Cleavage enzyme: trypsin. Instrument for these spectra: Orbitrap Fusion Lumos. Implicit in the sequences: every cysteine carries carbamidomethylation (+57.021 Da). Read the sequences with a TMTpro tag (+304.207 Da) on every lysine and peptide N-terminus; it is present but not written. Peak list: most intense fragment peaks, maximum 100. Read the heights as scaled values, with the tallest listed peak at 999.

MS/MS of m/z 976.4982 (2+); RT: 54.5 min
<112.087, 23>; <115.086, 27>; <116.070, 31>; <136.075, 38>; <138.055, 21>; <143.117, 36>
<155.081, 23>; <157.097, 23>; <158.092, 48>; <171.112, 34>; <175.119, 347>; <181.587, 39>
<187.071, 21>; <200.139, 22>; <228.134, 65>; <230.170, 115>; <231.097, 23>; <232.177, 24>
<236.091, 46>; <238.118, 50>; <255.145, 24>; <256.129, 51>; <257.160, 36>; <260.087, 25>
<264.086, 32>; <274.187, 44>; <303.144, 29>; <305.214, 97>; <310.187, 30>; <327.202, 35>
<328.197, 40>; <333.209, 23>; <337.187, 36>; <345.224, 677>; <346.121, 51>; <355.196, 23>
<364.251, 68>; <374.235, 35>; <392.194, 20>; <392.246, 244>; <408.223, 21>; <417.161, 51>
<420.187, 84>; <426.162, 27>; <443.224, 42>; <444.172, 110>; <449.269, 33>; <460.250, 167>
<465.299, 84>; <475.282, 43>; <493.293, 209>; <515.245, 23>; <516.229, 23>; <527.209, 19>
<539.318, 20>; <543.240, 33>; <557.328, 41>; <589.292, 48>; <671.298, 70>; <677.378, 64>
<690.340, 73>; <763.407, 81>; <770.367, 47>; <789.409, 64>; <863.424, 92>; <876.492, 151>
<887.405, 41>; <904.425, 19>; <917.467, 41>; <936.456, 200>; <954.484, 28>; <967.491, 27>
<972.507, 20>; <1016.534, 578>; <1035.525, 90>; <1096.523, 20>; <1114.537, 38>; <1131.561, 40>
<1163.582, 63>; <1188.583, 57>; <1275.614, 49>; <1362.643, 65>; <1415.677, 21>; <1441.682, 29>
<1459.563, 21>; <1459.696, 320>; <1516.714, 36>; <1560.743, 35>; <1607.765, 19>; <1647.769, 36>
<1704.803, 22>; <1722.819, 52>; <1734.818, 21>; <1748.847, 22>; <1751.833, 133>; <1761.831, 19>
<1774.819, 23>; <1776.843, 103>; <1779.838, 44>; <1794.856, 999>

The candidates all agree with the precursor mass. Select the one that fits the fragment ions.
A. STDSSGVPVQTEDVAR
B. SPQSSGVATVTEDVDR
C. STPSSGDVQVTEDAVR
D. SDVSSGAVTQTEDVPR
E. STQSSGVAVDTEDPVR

Answer: C
The number of matched b and y ions is 12 for A, 3 for B, 22 for C, 3 for D and 6 for E.

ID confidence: 99%
Assignments:
175.119  y1
274.187  y2
345.224  y3
460.250  y4
589.292  y5
690.340  y6
789.409  y7
917.467  y8
1016.534  y9
1131.561  y10
1188.583  y11
1275.614  y12
1362.643  y13
1459.696  y14
1560.743  y15
392.246  b1
493.293  b2
677.378  b4
936.456  b7
1035.525  b8
1163.582  b9
1607.765  b13
158.092  y1-17
257.160  y2-17
328.197  y3-17
443.224  y4-17
1114.537  y10-17
1441.682  y14-18
475.282  b2-18
364.251  a1
465.299  a2
967.491  prec-18^2
143.117  int. AV-28
171.112  int. AV
187.071  int. DA
200.139  int. VQ-28
228.134  int. VQ
231.097  int. TE
260.087  int. SGD
327.202  int. VQV
346.121  int. TED
417.161  int. TEDA
444.172  int. PSSGD
543.240  int. PSSGDV
112.087  immonium R-17
305.214  intact tag